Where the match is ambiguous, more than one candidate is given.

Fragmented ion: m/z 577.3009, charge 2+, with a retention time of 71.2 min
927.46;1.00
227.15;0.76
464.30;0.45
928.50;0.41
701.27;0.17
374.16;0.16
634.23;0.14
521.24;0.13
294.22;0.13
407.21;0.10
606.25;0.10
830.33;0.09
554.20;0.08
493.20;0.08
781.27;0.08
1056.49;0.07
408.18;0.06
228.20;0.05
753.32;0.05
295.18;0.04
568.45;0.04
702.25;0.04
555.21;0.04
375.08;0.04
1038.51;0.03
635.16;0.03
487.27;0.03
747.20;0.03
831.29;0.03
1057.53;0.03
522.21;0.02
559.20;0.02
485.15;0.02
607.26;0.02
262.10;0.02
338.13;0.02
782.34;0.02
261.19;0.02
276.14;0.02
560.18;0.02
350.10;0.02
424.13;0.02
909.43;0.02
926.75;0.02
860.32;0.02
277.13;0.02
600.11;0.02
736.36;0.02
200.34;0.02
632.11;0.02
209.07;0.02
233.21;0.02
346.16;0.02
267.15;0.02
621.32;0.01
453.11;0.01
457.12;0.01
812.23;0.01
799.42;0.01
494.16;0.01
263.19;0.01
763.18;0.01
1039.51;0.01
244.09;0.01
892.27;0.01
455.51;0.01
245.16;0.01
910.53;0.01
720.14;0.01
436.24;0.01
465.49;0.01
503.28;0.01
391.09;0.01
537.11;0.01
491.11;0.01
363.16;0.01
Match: PEPEFFLFK
Match probability: 0.99
Other candidates: -
Chemical formula: C59H80N10O14
Calculated mass: 1152.5855 Da
Intensity explained: 67%
Bonds covered: 7 of 8
Protein: Glutamine synthetase (glnA, P12425)
Position in protein: 131-139
Observed mass: 1152.587 Da
Cleavage: one end was not made by the enzyme
Ion assignments: 294.22 y2, 407.21 y3, 554.20 y4, 701.27 y5, 830.33 y6, 927.46 y7, 464.30 y7(2+), 1056.49 y8, 227.15 b2, 747.20 b6, 276.14 y2-H2O, 1038.51 y8-H2O, 568.45 precursor-H2O(2+), 555.21 y4+i, 702.25 y5+i, 831.29 y6+i, 928.50 y7+i, 1057.53 y8+i

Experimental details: Sample: Bacillus subtilis subsp. subtilis NCIB 3610 = ATCC 6051 = DSM 10. The sample: strain: NCIB 3610; material: pellicle biofilm cells; time: 28 h. Proteins were subjected to digestion with trypsin. The fragmentation method was HCD. MS2 resolution: low (0.5 m/z tolerance).